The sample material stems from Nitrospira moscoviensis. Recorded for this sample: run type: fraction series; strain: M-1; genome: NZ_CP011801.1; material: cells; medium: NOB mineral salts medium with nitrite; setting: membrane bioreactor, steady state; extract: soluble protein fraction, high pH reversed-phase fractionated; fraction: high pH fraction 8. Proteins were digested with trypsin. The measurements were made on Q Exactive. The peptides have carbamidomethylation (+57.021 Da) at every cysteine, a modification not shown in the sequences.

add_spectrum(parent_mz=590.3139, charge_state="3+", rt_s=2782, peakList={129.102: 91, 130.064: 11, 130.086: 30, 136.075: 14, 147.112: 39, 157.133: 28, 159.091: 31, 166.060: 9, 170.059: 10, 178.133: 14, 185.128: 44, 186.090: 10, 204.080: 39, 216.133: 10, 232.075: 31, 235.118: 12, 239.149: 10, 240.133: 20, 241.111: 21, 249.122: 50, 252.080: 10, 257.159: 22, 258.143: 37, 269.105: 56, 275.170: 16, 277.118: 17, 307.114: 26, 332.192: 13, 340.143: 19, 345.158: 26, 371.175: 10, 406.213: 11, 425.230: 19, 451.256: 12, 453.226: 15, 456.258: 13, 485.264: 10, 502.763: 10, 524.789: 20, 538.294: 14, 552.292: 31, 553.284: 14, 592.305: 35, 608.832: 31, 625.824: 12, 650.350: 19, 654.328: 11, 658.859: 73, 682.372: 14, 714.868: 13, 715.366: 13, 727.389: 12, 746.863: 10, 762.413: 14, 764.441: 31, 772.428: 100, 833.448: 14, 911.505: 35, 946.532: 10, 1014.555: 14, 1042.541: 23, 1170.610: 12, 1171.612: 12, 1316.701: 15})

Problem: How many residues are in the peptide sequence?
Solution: It contains 15 residues.

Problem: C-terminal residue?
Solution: K, that is, lysine.

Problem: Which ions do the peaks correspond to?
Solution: 147.11 y1; 275.17 y2; 406.21 y3; 553.28 y4; 1316.70 y11; 658.86 y11^2; 727.39 y12^2; 485.26 y12^3; 185.13 b2; 453.23 b4; 552.29 b10^2; 608.83 b11^2; 682.37 b12^2; 129.10 y1-18; 130.09 y1-17; 257.16 y2-18; 258.14 y2-17; 650.35 y11-17^2; 157.13 a2; 425.23 a4; 340.14 internal-AMH

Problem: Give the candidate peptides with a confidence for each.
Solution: IAMHPSRPNVLFMQK (99%)